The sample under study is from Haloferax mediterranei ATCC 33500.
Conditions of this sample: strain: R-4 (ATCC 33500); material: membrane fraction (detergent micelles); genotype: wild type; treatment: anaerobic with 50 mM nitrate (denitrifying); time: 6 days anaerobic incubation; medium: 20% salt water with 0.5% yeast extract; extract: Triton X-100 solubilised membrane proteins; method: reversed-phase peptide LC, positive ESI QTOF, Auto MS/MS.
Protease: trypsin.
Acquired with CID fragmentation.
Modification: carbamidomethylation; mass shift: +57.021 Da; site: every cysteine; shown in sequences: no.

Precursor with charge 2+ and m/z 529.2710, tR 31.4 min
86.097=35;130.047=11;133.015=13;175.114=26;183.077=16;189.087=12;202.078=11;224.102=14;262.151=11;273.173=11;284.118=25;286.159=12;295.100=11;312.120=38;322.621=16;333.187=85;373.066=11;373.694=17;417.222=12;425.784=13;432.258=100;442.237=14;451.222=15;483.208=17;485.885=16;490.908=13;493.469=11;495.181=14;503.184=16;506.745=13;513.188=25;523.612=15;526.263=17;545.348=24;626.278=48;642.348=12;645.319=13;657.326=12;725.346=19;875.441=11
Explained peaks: 262.151 is y2 +SR, 333.187 is y3 +A, 432.258 is y4 +V, 545.348 is y5 +I, 273.173 is y5(2+), 875.441 is y8 +ESN, 183.077 is b2 +[Gln->pyro-Glu]-QA, 312.120 is b3 +E, 513.188 is b5 +SN, 626.278 is b6 +I, 725.346 is b7 +V, 642.348 is y6-NH3, 495.181 is b5-H2O, 86.097 is imm(L/I)
Best candidate: [Gln->pyro-Glu]-QAESNIVASR - 0.99
Modifications: cyclisation to pyroglutamate on the N-terminus
Elemental formula: C43H72N14O17
Mass error: +7.0 ppm
Intensity explained: 55%
Bonds covered: 6 of 9
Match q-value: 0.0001
Taxon: Haloferax mediterranei
Precursor neutral mass: 1056.527 Da
Order not shown by the fragments: Q1-A2, S4-N5, S9-R10